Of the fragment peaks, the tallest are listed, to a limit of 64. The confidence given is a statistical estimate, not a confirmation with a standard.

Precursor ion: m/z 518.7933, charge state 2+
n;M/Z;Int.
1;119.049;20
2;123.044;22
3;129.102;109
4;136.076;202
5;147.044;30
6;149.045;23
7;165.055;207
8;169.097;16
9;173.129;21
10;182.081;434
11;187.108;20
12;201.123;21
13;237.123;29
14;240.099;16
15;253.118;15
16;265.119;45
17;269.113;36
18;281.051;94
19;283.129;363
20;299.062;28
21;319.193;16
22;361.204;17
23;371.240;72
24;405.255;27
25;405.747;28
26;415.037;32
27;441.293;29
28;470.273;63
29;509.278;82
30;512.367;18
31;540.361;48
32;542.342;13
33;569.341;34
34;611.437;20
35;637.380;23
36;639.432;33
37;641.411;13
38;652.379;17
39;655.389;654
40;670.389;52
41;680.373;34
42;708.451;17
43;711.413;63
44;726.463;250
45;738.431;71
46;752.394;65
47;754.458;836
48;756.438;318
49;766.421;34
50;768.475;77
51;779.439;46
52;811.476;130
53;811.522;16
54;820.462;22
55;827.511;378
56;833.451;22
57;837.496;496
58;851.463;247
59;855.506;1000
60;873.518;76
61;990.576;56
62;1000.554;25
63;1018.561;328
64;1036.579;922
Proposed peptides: {"GKVRVDVTY": 0.99}
Mods: none
Formula: C46H77N13O14
Calculated monoisotopic mass: 1035.5713 Da
Bond coverage: 7 of 8
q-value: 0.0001
Source protein: Small ribosomal subunit protein eS4, Y isoform 1 (RPS4Y1, P22090)
Position in protein: 74-82
Residues the ladder does not order: G1-K2
Interpreted peaks: 136.076 (immonium Y), 169.097 (b2-NH3), 173.129 (internal VT-CO), 182.081 (y1), 201.123 (internal VT), 265.119 (y2-H2O), 283.129 (y2), 319.193 (b6-H2O++), 441.293 (b4), 470.273 (internal VRVD), 512.367 (a5), 540.361 (b5), 637.380 (b6-H2O), 655.389 (b6), 726.463 (a7), 752.394 (y6), 754.458 (b7), 827.511 (a8), 833.451 (y7-H2O), 837.496 (b8-H2O), 851.463 (y7), 855.506 (b8), 1036.579 (precursor)

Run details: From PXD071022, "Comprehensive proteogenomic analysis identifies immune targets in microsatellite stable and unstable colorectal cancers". Taxonomy: Homo sapiens. Sample details: material: primary tumor tissue (colon); clinical group: colorectal adenocarcinoma; extract: HLA class I peptides (W6/32 immunoprecipitation). No digest: the peptides were measured without adding a protease. The instrument in this experiment was Orbitrap Ascend.